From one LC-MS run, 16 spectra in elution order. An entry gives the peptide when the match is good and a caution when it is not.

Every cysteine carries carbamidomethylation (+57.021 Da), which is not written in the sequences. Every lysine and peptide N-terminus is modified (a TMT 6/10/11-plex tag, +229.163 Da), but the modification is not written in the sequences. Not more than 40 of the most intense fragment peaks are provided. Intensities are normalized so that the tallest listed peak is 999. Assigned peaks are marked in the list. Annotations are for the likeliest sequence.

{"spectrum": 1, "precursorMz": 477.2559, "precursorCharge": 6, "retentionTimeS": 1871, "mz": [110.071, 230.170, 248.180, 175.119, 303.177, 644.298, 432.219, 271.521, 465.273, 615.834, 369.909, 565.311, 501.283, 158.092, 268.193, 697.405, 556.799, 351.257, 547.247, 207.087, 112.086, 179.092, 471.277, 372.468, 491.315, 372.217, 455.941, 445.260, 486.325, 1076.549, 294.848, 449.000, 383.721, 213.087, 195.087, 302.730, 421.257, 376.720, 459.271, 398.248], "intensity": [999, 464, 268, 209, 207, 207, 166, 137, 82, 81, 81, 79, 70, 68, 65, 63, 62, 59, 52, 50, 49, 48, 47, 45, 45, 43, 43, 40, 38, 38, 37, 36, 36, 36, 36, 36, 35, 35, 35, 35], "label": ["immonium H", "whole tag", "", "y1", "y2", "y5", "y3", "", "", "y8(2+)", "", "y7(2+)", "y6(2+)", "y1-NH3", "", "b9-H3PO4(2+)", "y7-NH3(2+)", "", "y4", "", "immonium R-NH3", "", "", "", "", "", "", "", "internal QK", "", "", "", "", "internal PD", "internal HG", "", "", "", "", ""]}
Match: KRSVS(ph)HGSNHTQKPDEQR
Estimated confidence: weak
Lower-ranked matches: KRSVSHGS(ph)NHTQKPDEQR [very weak]; KRS(ph)VSHGSNHTQKPDEQR [very weak]
The doubt is over which residue is modified.

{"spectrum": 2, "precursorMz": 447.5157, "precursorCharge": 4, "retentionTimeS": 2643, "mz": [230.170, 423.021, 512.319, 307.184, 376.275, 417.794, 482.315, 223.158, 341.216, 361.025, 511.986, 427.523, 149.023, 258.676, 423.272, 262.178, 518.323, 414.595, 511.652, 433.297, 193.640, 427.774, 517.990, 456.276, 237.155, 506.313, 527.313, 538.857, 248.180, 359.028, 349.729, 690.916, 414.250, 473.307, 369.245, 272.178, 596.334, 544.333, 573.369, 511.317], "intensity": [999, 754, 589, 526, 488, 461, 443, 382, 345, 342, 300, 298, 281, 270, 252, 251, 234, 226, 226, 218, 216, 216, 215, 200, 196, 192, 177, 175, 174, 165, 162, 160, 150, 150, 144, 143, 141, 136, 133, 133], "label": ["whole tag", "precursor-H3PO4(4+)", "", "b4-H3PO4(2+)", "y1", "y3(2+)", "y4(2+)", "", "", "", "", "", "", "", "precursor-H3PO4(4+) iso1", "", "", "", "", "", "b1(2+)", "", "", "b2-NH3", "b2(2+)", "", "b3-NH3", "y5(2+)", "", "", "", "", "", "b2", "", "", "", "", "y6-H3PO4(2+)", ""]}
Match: RSAS(ph)LETKK
Estimated confidence: very strong
Formula: C66[13C]12H139N17[15N]3O24P; Cleavages seen: 6 of 8; Order not fixed by the main ion series: A3-S4, T7-K8

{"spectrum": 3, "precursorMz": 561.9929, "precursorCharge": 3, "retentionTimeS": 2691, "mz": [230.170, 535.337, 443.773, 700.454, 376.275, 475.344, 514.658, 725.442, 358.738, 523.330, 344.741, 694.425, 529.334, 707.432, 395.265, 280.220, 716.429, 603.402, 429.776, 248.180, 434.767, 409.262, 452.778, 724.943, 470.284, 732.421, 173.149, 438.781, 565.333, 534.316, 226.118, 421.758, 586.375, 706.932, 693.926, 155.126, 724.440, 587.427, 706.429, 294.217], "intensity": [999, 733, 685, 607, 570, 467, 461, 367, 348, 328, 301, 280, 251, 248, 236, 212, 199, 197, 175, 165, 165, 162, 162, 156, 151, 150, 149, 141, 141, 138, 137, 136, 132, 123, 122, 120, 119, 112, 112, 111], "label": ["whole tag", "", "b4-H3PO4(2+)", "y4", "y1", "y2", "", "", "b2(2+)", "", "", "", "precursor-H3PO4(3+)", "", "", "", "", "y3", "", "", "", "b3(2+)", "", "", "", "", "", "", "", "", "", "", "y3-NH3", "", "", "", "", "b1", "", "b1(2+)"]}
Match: KETS(ph)PQVK
Estimated confidence: strong
Formula: C63[13C]12H130N14[15N]3O23P; Cleavages seen: 7 of 7; Order not fixed by the main ion series: none

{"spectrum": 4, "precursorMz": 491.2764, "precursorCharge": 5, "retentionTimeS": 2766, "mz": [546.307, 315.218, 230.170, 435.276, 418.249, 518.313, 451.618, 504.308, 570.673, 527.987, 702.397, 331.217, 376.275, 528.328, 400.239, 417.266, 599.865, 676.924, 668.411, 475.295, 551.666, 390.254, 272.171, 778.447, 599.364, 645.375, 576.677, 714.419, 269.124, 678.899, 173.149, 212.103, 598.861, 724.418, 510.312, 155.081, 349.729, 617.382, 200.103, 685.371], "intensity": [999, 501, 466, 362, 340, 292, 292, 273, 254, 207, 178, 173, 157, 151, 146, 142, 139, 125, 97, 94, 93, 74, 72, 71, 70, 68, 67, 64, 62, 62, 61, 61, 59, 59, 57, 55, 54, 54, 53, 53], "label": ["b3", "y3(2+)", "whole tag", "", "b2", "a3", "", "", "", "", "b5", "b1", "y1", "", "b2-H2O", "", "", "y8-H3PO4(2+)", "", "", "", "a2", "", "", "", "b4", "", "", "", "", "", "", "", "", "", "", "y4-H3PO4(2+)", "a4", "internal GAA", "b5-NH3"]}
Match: TSQVGAASAPAKES(ph)PRK
Estimated confidence: very strong
Formula: C94[13C]12H182N26[15N]3O34P; Cleavages seen: 7 of 16; Order not fixed by the main ion series: A6-S14, P15-R16

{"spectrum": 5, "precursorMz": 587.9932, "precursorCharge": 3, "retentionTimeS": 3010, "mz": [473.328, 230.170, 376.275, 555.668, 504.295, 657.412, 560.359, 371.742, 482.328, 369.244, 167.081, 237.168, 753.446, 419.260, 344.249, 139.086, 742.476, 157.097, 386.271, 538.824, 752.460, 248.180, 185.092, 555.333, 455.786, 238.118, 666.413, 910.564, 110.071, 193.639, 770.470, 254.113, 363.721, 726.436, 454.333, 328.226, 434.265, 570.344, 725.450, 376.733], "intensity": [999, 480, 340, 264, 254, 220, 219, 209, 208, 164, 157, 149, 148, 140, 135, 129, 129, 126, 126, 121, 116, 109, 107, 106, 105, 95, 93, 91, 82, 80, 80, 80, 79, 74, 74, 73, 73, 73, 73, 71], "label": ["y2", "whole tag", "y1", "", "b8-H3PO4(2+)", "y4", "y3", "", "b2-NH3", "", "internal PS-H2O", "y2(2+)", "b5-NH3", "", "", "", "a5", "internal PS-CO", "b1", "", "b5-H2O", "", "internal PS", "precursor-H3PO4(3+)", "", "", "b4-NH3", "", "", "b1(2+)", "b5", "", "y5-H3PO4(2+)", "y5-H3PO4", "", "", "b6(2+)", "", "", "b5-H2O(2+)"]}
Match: RLPSSPAS(ph)PSPK
Estimated confidence: very strong
Formula: C69[13C]8H131N18[15N]2O24P; Cleavages seen: 7 of 11; Order not fixed by the main ion series: L2-S5, A7-S8

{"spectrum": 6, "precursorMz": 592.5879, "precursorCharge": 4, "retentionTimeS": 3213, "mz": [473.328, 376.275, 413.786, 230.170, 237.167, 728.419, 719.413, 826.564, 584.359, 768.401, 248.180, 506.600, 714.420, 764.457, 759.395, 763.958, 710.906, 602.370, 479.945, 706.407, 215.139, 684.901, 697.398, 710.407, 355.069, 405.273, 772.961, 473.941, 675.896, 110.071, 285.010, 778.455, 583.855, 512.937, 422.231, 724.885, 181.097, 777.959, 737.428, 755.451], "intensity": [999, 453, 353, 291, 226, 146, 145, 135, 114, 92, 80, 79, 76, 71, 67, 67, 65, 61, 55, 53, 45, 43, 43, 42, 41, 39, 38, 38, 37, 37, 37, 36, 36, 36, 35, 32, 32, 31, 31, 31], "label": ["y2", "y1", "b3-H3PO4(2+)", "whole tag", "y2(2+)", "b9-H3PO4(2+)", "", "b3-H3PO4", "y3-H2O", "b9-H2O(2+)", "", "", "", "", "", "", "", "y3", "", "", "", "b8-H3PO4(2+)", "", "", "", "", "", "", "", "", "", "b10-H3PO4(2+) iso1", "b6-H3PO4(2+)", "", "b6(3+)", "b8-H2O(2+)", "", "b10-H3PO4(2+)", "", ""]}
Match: KRT(ph)PNETTSVLEPK
Estimated confidence: very strong
Formula: C92[13C]12H179N23[15N]3O33P; Cleavages seen: 4 of 13; Order not fixed by the main ion series: K1-E6, T7-L11

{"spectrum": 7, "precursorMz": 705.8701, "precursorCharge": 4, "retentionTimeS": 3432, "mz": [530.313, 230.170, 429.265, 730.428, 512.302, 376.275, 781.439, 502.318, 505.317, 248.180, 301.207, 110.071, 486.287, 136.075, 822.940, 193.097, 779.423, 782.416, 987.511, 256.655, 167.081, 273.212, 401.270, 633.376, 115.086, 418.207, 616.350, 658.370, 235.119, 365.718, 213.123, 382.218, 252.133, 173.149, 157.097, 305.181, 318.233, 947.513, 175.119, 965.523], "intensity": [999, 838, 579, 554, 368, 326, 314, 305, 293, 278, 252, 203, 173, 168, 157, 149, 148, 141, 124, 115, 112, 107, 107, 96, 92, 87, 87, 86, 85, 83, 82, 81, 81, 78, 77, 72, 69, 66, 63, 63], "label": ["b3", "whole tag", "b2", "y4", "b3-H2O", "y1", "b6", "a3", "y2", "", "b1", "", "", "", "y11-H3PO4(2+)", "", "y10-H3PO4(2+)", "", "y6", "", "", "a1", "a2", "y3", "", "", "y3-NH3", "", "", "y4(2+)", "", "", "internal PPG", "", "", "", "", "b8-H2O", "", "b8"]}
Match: AQTPPGPSLSGSKS(ph)PCPQEK
Estimated confidence: moderate
Lower-ranked matches: AQTPPGPSLSGS(ph)KSPCPQEK [very weak]
The doubt is over which residue is modified.

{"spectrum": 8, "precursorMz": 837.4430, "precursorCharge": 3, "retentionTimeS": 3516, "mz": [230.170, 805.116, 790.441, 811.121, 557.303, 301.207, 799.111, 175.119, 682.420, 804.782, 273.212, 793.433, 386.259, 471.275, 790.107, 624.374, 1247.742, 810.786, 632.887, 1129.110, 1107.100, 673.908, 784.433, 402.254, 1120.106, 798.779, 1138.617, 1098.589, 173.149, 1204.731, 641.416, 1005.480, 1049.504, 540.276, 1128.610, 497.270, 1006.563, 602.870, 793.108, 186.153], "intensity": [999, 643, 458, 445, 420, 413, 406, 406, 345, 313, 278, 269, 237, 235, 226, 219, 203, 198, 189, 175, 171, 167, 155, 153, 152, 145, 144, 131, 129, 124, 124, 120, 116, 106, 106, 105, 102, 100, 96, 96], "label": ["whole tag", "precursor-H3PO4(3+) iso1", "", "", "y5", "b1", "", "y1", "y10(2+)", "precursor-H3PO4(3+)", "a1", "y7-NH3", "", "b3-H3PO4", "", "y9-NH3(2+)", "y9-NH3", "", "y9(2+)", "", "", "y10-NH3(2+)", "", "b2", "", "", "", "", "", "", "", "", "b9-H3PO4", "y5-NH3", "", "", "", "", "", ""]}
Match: ATS(ph)FSSAGEVPKPRPPSTR
Estimated confidence: weak
Lower-ranked matches: ATSFS(ph)SAGEVPKPRPPSTR [very weak]; ATSFSS(ph)AGEVPKPRPPSTR [very weak]
The doubt is over which residue is modified.

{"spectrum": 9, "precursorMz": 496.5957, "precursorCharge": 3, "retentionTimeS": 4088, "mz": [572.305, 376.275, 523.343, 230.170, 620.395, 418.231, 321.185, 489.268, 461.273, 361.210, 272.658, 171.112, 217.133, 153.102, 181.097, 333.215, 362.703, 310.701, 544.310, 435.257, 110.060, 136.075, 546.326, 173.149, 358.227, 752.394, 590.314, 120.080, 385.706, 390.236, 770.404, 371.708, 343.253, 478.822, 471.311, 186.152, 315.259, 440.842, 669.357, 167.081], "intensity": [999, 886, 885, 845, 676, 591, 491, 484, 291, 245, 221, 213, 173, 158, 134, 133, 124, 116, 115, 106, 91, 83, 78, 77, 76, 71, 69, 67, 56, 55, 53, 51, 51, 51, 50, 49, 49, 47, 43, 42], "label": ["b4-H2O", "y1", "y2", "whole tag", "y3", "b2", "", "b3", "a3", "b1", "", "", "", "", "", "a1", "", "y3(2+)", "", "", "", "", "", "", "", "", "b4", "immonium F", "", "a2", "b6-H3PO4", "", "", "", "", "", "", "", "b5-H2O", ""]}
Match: MGATPT(ph)PFK
Estimated confidence: weak
Lower-ranked matches: MGAT(ph)PTPFK [weak]
The doubt is over which residue is modified.

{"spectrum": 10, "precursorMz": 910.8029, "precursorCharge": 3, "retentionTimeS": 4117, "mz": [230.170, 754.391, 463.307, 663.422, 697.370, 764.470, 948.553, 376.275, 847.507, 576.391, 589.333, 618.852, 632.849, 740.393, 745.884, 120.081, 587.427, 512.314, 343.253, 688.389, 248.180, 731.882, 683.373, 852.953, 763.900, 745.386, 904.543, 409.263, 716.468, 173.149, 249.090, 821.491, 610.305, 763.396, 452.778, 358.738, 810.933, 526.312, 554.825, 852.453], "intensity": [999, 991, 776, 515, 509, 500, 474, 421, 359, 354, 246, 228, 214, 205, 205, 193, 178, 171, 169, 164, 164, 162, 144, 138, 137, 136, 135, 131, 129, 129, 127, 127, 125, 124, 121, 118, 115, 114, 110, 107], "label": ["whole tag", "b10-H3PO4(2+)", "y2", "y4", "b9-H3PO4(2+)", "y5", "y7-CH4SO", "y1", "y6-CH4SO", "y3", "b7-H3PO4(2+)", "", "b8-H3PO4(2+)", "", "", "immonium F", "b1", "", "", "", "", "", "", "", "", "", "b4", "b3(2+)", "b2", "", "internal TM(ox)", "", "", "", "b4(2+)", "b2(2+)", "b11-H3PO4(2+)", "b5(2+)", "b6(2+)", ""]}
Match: KETSFGS(ph)SENITM(ox)TSLSK
Estimated confidence: strong
Lower-ranked matches: KETSFGSS(ph)ENITM(ox)TSLSK [very weak]
The doubt is over which residue is modified.
Formula: C105[13C]12H196N24[15N]3O42PS; Cleavages seen: 11 of 17; Order not fixed by the main ion series: S7-M13

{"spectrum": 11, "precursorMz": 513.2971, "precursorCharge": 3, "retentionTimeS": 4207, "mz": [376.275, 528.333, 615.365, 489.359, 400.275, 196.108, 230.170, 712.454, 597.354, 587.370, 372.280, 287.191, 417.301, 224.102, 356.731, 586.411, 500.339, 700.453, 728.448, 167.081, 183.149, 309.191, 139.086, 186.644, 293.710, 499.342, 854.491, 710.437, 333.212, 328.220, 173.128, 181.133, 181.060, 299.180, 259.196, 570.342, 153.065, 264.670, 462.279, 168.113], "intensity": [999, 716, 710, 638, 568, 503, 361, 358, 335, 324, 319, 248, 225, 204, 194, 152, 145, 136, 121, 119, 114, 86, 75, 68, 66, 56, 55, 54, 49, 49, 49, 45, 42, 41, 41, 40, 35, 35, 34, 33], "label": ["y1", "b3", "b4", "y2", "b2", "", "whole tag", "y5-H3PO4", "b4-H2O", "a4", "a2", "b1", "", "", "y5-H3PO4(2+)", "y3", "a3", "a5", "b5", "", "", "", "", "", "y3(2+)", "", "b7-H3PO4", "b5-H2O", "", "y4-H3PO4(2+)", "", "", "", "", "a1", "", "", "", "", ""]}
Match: GIQSLGS(ph)PIK
Estimated confidence: very strong
Formula: C60[13C]8H119N14[15N]2O21P; Cleavages seen: 8 of 9; Order not fixed by the main ion series: G6-S7

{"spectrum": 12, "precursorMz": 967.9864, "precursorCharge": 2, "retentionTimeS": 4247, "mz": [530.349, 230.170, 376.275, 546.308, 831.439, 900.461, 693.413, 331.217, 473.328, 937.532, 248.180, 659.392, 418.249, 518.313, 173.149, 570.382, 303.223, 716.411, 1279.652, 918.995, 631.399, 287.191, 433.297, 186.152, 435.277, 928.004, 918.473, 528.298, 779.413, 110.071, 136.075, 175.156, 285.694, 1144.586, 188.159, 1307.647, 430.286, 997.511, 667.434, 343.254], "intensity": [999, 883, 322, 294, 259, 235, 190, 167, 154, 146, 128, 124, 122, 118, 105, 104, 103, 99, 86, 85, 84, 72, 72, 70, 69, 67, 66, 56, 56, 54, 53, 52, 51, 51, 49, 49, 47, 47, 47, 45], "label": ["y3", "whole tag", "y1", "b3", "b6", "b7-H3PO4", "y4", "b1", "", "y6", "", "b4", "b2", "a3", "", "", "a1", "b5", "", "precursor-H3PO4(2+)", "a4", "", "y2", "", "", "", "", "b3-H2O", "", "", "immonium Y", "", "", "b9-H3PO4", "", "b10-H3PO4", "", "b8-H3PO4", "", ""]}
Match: TSQLGDS(ph)PFYPGK
Estimated confidence: very strong
Formula: C79[13C]8H134N17[15N]2O28P; Cleavages seen: 11 of 12; Order not fixed by the main ion series: P8-F9

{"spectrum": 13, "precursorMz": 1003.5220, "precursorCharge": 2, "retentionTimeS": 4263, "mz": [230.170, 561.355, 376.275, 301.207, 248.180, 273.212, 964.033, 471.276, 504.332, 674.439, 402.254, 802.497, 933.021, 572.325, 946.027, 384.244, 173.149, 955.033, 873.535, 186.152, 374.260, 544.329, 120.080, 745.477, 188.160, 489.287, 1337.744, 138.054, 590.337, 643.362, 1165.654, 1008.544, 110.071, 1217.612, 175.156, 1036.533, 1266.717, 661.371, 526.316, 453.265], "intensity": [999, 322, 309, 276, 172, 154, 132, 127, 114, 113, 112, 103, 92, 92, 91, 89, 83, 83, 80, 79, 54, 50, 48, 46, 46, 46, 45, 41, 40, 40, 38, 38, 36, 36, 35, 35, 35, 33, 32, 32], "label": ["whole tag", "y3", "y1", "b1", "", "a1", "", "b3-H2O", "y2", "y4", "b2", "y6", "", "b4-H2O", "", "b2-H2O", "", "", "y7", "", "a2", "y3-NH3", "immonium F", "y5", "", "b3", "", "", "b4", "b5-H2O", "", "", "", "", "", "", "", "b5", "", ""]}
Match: ATSTATS(ph)GFAGAIGQK
Estimated confidence: weak
Lower-ranked matches: ATSTAT(ph)SGFAGAIGQK [weak]
The doubt is over which residue is modified.

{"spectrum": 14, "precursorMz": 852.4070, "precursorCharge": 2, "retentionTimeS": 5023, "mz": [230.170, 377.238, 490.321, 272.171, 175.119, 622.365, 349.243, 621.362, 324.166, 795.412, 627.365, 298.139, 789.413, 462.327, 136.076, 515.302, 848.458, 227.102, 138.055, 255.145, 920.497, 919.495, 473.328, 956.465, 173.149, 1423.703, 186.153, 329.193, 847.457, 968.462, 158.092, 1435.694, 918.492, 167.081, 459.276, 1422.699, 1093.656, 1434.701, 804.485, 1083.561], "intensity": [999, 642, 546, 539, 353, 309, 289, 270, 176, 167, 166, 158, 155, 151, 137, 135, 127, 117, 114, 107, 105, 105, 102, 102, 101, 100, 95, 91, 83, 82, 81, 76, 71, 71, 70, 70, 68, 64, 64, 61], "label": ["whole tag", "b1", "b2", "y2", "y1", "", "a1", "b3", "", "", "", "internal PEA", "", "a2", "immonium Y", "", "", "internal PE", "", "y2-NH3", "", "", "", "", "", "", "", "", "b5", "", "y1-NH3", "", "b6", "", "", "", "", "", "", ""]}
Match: FLMPEAYPSS(ph)PR
Estimated confidence: strong
Lower-ranked matches: FLMPEAYPS(ph)SPR [very weak]
The doubt is over which residue is modified.
Formula: C72[13C]4H116N16[15N]O23PS; Cleavages seen: 7 of 11; Order not fixed by the main ion series: P4-E5, Y7-S10

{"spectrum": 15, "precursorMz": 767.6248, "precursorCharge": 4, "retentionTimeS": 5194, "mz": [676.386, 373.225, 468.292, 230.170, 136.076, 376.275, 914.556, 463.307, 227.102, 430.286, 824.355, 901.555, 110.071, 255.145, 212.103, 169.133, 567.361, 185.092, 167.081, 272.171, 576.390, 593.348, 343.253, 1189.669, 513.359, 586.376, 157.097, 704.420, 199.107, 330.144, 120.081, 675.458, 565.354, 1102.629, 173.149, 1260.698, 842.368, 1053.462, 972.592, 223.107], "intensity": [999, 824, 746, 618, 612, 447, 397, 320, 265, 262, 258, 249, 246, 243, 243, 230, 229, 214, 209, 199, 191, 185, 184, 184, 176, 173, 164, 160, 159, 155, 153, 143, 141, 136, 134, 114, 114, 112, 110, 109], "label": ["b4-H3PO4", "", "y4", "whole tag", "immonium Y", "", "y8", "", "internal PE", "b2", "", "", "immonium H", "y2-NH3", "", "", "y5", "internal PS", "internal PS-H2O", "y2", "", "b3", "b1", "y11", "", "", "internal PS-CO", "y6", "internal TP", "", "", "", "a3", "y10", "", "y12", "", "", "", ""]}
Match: ISYT(ph)PPES(ph)PVPSYASSTPLHVPVPR
Estimated confidence: moderate
Lower-ranked matches: ISYT(ph)PPESPVPS(ph)YASSTPLHVPVPR [very weak]; ISYT(ph)PPESPVPSY(ph)ASSTPLHVPVPR [very weak]
The doubt is over which residue is modified.

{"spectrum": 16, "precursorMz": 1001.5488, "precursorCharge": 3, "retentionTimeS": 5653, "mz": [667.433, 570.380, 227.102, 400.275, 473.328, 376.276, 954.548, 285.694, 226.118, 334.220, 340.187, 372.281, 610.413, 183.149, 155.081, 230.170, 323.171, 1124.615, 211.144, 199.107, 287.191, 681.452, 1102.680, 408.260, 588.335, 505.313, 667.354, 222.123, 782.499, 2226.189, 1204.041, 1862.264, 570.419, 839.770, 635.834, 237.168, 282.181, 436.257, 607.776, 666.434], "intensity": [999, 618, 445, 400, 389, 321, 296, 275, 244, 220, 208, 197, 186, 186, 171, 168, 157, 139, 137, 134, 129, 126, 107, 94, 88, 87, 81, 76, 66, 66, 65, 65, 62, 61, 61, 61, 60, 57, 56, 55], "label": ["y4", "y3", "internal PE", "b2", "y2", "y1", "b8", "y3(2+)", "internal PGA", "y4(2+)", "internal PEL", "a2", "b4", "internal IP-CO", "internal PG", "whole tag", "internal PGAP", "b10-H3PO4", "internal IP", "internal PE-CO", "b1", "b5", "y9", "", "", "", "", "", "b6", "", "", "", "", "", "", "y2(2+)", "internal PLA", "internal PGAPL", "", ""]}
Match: GIPLATGDTS(ph)PEPELLPGAPLPPPK
Estimated confidence: moderate
Lower-ranked matches: GIPLATGDT(ph)SPEPELLPGAPLPPPK [very weak]
The doubt is over which residue is modified.

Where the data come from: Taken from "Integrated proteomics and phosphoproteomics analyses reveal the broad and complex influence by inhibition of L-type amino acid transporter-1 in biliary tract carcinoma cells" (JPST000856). The sample is from Homo sapiens. Recorded for this sample: strain: HuCCT1; material: biliary tract cancer cells; extract: IMAC phosphopeptide enrichment. Protease used: trypsin. Mass spectrometer: Q Exactive.